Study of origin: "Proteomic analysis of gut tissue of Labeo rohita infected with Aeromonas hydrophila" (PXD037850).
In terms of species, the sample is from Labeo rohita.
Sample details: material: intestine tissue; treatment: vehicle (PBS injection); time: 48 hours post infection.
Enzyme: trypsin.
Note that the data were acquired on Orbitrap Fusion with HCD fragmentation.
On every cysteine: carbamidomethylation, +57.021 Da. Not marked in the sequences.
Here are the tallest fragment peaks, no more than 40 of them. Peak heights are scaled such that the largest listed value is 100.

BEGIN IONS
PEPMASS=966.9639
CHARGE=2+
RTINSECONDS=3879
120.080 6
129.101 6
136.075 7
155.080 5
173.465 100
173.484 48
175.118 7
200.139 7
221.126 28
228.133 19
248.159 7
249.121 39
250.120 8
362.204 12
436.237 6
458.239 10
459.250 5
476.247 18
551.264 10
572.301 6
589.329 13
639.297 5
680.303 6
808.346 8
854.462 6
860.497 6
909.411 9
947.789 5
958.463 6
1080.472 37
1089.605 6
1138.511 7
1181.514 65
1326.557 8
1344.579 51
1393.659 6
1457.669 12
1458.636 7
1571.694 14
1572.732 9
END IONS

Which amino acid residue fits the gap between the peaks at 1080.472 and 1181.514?
The match is threonine (T): gap 101.042, residue mass 101.048.

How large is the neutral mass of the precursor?
That works out to 1931.913 Da: (m/z − 1.00728) × 2.

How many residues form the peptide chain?
Residues: 17.

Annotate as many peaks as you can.
248.16 → y2
436.24 → y4
551.26 → y5
680.30 → y6
909.41 → y8
1080.47 → y10
1181.51 → y11
1344.58 → y12
1457.67 → y13
1571.69 → y14
249.12 → b2
362.20 → b3
476.25 → b4
589.33 → b5
129.10 → y1-H2O
458.24 → b4-H2O
572.30 → b5-NH3
221.13 → a2
200.14 → internal IN-CO
228.13 → internal IN
120.08 → imm. F
136.08 → imm. Y

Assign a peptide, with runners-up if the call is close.
1) TFINLYTGNTQEDSTTK	99%